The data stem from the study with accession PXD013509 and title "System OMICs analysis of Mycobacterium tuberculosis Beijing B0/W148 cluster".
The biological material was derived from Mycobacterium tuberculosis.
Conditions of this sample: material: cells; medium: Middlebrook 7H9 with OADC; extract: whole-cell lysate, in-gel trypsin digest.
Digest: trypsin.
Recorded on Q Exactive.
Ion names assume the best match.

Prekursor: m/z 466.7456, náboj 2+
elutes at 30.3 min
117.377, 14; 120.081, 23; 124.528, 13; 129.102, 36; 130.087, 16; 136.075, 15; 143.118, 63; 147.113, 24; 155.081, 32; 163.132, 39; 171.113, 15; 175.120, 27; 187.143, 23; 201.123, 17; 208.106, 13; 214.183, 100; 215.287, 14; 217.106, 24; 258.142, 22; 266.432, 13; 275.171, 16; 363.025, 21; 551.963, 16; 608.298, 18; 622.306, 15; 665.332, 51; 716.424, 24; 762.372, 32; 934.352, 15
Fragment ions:
  147.113 y1
  275.171 y2
  608.298 y5
  665.332 y6
  762.372 y7
  171.113 b2
  129.102 y1-H2O
  130.087 y1-NH3
  258.142 y2-NH3
  143.118 a2
  120.081 Imm-F
Top candidate: GLPGFGEQK
Chance of being right: 0.99
Not ruled out: none in contention
Modified residues: none; Molecular formula: C42H65N11O13; Calculated monoisotopic mass: 931.4763 Da; Error: +0.3 ppm; Intensity explained: 42%; Bonds covered: 5 of 8; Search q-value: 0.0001; Measured neutral mass: 931.477 Da